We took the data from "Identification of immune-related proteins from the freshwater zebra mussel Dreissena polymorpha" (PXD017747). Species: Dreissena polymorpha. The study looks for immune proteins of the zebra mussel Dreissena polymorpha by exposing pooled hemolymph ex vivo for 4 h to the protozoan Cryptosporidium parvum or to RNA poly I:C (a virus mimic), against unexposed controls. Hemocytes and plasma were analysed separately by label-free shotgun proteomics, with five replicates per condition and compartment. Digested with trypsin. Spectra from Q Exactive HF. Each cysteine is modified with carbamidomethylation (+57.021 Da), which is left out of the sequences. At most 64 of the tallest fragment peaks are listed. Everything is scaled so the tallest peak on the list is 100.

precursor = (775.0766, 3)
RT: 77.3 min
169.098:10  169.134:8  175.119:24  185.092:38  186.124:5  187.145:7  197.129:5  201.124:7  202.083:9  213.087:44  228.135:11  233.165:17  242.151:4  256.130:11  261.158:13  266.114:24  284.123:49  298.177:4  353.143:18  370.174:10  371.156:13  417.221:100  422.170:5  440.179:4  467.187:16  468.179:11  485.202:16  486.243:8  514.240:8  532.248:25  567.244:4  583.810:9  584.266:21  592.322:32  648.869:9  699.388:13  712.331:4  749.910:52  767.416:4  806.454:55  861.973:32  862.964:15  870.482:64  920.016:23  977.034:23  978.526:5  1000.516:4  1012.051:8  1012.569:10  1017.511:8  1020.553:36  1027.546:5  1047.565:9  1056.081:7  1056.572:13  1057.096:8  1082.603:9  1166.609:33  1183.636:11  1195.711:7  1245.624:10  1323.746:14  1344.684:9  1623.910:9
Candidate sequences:
1. DPASNVQITTIPWIVRN[+0.9840]NQR [85%]
2. DPASNVQITTIPWIVRNNQ[+0.9840]R [10%]
The doubt is over which residue is modified.
Elemental formula: C101H163N31O32
Precursor mass error: -0.0 ppm
Cleavages seen: 13 of 19
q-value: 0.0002
Protein match: Uncharacterized protein (DPMN_037637, A0A9D4RQ01)
Position in protein: 74-93
Taxon: Dreissena polymorpha
Order not fixed by the main ion series: D1-P2, P12-R16, N18-Q19
Assigned peaks (top candidate):
m/z 175.12: y1
m/z 417.22: y3
m/z 532.25: y4
m/z 1183.64: y9
m/z 592.32: y9²⁺
m/z 648.87: y10²⁺
m/z 699.39: y11²⁺
m/z 749.91: y12²⁺
m/z 806.45: y13²⁺
m/z 870.48: y14²⁺
m/z 920.02: y15²⁺
m/z 977.03: y16²⁺
m/z 1020.55: y17²⁺
m/z 1056.08: y18²⁺
m/z 213.09: b2
m/z 284.12: b3
m/z 371.16: b4
m/z 485.20: b5
m/z 584.27: b6
m/z 712.33: b7
m/z 514.24: y4-H2O
m/z 1166.61: y9-NH3
m/z 583.81: y9-NH3²⁺
m/z 861.97: y14-NH3²⁺
m/z 1012.05: y17-NH3²⁺
m/z 1047.57: y18-NH3²⁺
m/z 266.11: b3-H2O
m/z 353.14: b4-H2O
m/z 467.19: b5-H2O
m/z 468.18: b5-NH3
m/z 567.24: b6-NH3
m/z 185.09: a2
m/z 256.13: a3
m/z 169.10: internal PA
m/z 202.08: internal SN
m/z 228.14: internal VQ
m/z 242.15: internal QI
m/z 370.17: internal PASN
m/z 767.42: internal PWIVRN[+0.9840]